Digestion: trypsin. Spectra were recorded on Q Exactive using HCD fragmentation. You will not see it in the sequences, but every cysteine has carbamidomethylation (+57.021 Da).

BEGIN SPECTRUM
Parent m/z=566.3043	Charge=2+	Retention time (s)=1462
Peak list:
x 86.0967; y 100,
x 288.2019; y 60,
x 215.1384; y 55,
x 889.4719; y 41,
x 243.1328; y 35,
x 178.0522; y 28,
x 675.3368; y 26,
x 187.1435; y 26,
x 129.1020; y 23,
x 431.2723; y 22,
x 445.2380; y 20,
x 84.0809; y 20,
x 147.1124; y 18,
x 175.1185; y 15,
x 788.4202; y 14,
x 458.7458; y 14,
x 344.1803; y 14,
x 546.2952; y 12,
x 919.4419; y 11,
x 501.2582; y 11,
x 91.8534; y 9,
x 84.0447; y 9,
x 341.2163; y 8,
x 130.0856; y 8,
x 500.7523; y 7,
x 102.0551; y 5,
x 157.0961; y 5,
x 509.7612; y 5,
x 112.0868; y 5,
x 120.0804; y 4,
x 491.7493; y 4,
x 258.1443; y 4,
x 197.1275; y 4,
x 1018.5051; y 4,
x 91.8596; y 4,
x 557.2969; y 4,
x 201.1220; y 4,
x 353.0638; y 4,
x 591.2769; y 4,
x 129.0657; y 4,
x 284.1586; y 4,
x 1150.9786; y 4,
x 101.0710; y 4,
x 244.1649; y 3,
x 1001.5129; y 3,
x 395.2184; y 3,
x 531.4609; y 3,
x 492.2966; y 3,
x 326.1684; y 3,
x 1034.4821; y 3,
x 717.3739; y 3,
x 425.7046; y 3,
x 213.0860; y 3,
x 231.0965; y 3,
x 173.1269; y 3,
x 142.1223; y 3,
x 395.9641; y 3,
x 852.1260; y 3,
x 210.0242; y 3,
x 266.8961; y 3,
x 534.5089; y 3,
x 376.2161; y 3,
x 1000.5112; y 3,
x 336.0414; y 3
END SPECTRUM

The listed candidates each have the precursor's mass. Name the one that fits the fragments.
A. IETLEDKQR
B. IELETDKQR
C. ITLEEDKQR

A

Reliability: near certain, 99%
Fragment matches: 175.1185 y1, 431.2723 y3, 546.2952 y4, 675.3368 y5, 788.4202 y6, 889.4719 y7, 445.2380 y7(2+), 1018.5051 y8, 509.7612 y8(2+), 243.1328 b2, 344.1803 b3, 1000.5112 y8-H2O, 500.7523 y8-H2O(2+), 326.1684 b3-H2O, 215.1384 a2, 557.2969 precursor-H2O(2+), 213.0860 int. ET-H2O, 231.0965 int. ET, 84.0447 immonium E-H2O, 84.0809 immonium K-NH3, 86.0967 immonium L/I, 101.0710 immonium Q, 102.0551 immonium E, 112.0868 immonium R-NH3